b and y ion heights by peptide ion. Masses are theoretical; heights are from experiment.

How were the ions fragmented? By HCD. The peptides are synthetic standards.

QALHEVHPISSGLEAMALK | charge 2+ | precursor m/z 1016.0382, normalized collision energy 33
147.11	36	y1+
260.20	36	y2+
331.23	41	y3+
462.27	14	y4+
533.31	30	y5+
579.29	23	b5+
678.36	30	b6+
685.36	15	b13++
749.89	35	b14++
785.40	56	b15++
815.42	18	b7+
850.92	24	b16++
886.44	22	b17++
1006.52	25	y10+
1216.66	100	y12+
1353.72	42	y13+
1452.79	19	y14+

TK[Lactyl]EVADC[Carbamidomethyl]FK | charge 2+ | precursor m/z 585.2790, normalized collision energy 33
147.11	100	y1+
294.18	27	y2+
302.17	98	b2+
431.21	49	b3+

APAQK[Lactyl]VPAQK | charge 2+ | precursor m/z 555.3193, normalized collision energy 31
147.11	34	y1+
169.10	58	b2+
240.13	19	b3+
275.17	9	y2+
334.19	3	b6++
346.21	9	y3+
368.19	11	b4+
371.73	1	y6++
382.72	8	b7++
418.24	3	b8++
435.76	5	y7++
443.26	100	y4+
471.27	9	y8++
482.27	3	b9++
519.80	81	y9++
542.33	24	y5+
568.31	28	b5+
667.38	22	b6+
742.45	19	y6+
835.47	8	b8+
870.50	20	y7+
941.54	30	y8+
963.53	1	b9+
1038.59	1	y9+

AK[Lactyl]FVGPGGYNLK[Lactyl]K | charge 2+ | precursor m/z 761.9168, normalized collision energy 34
147.11	10	y1+
272.16	100	b2+
347.23	16	y2+
419.23	53	b3+
460.31	8	y3+
474.76	8	y8++
503.27	4	y9++
574.36	8	y4+
737.42	5	y5+
794.44	4	y6+
851.46	10	y7+
948.51	39	y8+
1005.54	90	y9+
1104.60	28	y10+
1251.67	28	y11+

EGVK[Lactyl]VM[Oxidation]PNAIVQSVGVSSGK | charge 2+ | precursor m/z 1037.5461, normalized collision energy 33
147.11	7	y1+
187.07	8	b2+
204.13	13	y2+
286.14	9	b3+
291.17	18	y3+
378.20	45	y4+
477.27	10	y5+
486.26	34	b4+
534.29	45	y6+
585.32	13	b5+
623.34	11	y13++
633.36	17	y7+
720.39	37	y8+
732.36	7	b6+
745.39	4	y15++
848.45	28	y9+
947.52	41	y10+
1060.60	14	y11+
1131.64	12	y12+
1245.68	11	y13+
1342.73	100	y14+
1489.77	18	y15+
1588.84	11	y16+

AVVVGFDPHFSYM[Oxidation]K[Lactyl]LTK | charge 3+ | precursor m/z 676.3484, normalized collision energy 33
147.11	13	y1+
171.11	100	b2+
248.16	25	y2+
270.18	49	b3+
361.24	8	y3+
369.25	2	b4+
426.27	2	b5+
561.36	6	y4+
621.81	24	y9++
670.34	78	y10++
708.40	4	y5+
727.85	4	y11++
801.39	4	y12++
829.90	28	y13++
871.46	7	y6+
879.43	18	y14++
890.44	6	b15++
928.97	10	y15++
958.49	26	y7+
1105.56	39	y8+
1242.62	9	y9+
1339.67	17	y10+
1454.70	3	y11+

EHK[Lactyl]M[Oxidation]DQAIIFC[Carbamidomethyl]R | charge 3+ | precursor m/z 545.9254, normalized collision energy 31
175.12	100	y1+
241.61	7	y3++
267.11	22	b2+
307.63	13	b4++
354.70	5	y5++
365.15	35	b5++
429.18	54	b6++
464.70	29	b7++
467.22	25	b3+
614.26	18	b4+
729.29	43	b5+
731.33	1	b11++
753.86	5	y11++
857.35	32	b6+
928.38	73	b7+
1041.47	9	b8+
1154.55	2	b9+
1301.62	5	b10+

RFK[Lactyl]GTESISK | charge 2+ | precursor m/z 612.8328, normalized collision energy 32
147.11	34	y1+
234.14	100	y2+
304.18	2	b2+
331.68	1	b5++
347.23	9	y3+
396.21	6	b6++
434.26	11	y4+
439.72	3	b7++
496.26	1	b8++
504.29	4	b3+
534.78	3	y9++
539.78	2	b9++
561.31	5	b4+
662.36	7	b5+
664.35	1	y6+
791.40	23	b6+
878.44	36	b7+
921.49	1	y8+
991.52	40	b8+
1068.56	1	y9+
1078.55	17	b9+

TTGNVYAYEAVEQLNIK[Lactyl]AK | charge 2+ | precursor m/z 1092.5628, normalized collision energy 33
147.11	38	y1+
203.10	36	b2+
218.15	54	y2+
374.17	37	b4+
418.27	100	y3+
473.24	47	b5+
531.35	46	y4+
645.39	59	y5+
707.34	21	b7+
758.48	32	y6+
886.54	28	y7+
1015.58	78	y8+
1114.65	33	y9+
1185.68	49	y10+
1314.73	32	y11+
1477.79	46	y12+
1548.83	63	y13+
1711.89	58	y14+

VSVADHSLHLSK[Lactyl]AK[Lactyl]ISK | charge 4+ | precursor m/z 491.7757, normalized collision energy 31
147.11	37	y1+
187.11	67	b2+
234.14	27	y2+
274.18	2	y4++
286.18	1	b3+
305.15	1	b6++
347.23	8	y3+
357.21	10	b4+
382.87	3	b11+++
409.75	10	y6++
453.27	11	y7++
473.25	1	b13+++
498.29	7	y12+++
509.81	15	y8++
530.28	1	b10++
536.63	4	y13+++
547.34	13	y4+
560.31	53	y14+++
578.34	6	y9++
593.33	39	y15+++
618.38	29	y5+
622.34	100	y16+++
634.88	2	y10++
673.86	4	b12++
678.40	25	y11++
709.38	6	b13++
746.93	28	y12++
804.44	27	y13++
818.50	13	y6+
839.96	69	y14++
889.49	2	y15++
905.53	54	y7+
946.47	1	b9+
1018.61	20	y8+
1155.67	9	y9+
1268.76	6	y10+
1355.79	5	y11+

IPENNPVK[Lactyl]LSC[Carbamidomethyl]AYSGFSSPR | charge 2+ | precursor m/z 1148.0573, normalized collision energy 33
175.12	62	y1+
211.14	19	b2+
272.17	42	y2+
340.19	28	b3+
359.20	26	y3+
446.24	35	y4+
454.23	22	b4+
568.27	100	b5+
650.33	35	y6+
665.33	19	b6+
737.36	65	y7+
764.39	23	b7+
900.42	57	y8+
964.51	27	b8+
971.46	47	y9+
1077.59	15	b9+

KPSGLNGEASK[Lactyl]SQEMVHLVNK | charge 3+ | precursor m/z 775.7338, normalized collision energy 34
147.11	67	y1+
157.10	7	b3++
226.15	41	b2+
242.15	23	b5++
261.16	100	y2+
305.69	10	y5++
313.19	8	b3+
355.22	10	y6++
360.22	44	y3+
473.31	46	y4+
483.29	42	b5+
485.26	7	y8++
592.81	18	y10++
610.37	79	y5+
692.87	8	y11++
709.44	45	y6+
736.38	11	y12++
840.48	58	y7+
941.47	73	b10+
969.52	60	y8+
1097.58	34	y9+
1184.61	100	y10+
1471.76	18	y12+
1728.86	8	y15+

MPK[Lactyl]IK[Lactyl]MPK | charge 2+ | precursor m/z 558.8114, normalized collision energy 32
147.11	18	y1+
244.17	34	y2+
288.16	1	y4++
371.71	2	b5++
375.21	11	y3+
429.22	16	b3+
437.23	6	b6++
444.76	2	y6++
493.29	100	y7++
542.30	9	b4+
575.32	10	y4+
688.41	22	y5+
742.42	19	b5+
873.46	12	b6+
888.52	21	y6+
985.58	23	y7+